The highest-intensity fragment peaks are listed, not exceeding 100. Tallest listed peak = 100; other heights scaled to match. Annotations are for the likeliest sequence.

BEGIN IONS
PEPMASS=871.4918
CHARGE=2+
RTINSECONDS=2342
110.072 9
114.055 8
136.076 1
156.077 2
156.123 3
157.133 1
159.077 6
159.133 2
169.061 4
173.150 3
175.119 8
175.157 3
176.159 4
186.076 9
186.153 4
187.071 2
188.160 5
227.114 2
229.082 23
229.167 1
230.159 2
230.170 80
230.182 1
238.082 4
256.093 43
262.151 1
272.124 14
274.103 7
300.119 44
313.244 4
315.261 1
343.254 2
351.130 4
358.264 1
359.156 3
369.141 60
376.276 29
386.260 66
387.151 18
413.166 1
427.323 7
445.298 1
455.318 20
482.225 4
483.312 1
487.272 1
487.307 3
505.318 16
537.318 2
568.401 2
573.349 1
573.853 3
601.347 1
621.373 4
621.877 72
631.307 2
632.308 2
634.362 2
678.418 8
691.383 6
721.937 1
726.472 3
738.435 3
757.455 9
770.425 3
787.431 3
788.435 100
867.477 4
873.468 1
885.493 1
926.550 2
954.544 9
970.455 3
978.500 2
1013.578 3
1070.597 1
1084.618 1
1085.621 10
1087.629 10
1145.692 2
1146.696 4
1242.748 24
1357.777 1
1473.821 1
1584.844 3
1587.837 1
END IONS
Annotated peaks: 114.055: b1+, 159.077: internal AS, 187.071: internal DA, 229.082: b2+, 230.170: whole tag, 256.093: internal DAS-H2O, 272.124: a3+, 274.103: internal DAS, 300.119: b3+, 358.264: y1-H2O+, 359.156: a4+, 369.141: b4-H2O+, 376.276: y1+, 387.151: b4+, 413.166: internal PGEE, 427.323: internal PK[TMT6plex]-CO, 455.318: internal PK[TMT6plex], 482.225: b5-H2O+, 487.307: y2-H2O+, 505.318: y2+, 568.401: internal IPK[TMT6plex], 573.349: y6++, 621.877: y7++, 634.362: y3+, 678.418: y8++, 691.383: y4+, 721.937: y9++, 738.435: internal PK[TMT6plex]PGE, 757.455: y10++, 770.425: y5-H2O+, 788.435: y5+, 867.477: internal PK[TMT6plex]PGEE, 926.550: a7+, 954.544: b7+, 1145.692: y6+, 1242.748: y7+
Leading candidate: [Acetyl]-ADASIPK[TMT6plex]PGEEK[TMT6plex]
Confidence in the match: 99%
Mods: acetylation on the N-terminus, a TMT 6/10/11-plex tag on K7 and a TMT 6/10/11-plex tag on K12 | Formula: C71[13C]8H130N16[15N]2O25 | Monoisotopic mass: 1740.9664 Da | Error: +1.5 ppm | Share of listed intensity explained: 75% | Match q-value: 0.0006 | Organism: Mus musculus | Observed mass: 1740.969 Da | Residues whose order the peaks leave open: none

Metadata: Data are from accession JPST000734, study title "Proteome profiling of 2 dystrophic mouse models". organism=Mus musculus. The sample: strain: C57BL/6 background; material: tibialis anterior muscle; health: mixed: healthy and Duchenne muscular dystrophy models; time: 16 weeks of age; multiplexed genotypes: wild type, mdx, mdx52 (3 mice each); fraction: IEF fraction 22. Proteolytic enzyme: trypsin. Precursors were fragmented using HCD; instrument: Q Exactive.